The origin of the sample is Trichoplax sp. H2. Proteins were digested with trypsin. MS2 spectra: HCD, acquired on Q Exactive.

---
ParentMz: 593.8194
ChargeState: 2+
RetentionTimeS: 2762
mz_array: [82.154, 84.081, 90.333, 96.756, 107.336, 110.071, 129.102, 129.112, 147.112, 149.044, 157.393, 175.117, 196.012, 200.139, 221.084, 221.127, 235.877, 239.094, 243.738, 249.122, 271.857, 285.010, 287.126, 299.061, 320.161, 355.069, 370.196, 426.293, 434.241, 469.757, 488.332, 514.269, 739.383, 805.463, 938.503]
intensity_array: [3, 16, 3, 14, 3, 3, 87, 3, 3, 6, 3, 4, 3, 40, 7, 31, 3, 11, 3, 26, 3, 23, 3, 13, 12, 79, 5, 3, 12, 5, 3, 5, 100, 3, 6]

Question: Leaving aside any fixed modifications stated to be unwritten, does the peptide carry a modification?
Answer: No, none to report.

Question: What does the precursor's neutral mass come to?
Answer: 1185.624 Da = 2 × (m/z − 1.00728).

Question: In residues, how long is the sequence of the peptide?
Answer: Length: 11 residues.

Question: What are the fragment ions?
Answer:
175.12 → y1 +R
514.27 → y5
739.38 → y7 +PQ
370.20 → y7(2+)
434.24 → y8(2+) +K
938.50 → y9 +A
469.76 → y9(2+)
249.12 → b2 +TF
320.16 → b3 +A
221.13 → a2
84.08 → imm(K-17)
129.11 → imm(R)

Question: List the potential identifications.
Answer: TFAKPQGPNAR - 99%

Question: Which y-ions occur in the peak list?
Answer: y1, y5, y7, y8 and y9.

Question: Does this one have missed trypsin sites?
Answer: None.

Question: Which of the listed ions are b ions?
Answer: b2 and b3.

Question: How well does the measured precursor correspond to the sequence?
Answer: With a calculated m/z of 593.8200, the error comes to -1.0 ppm.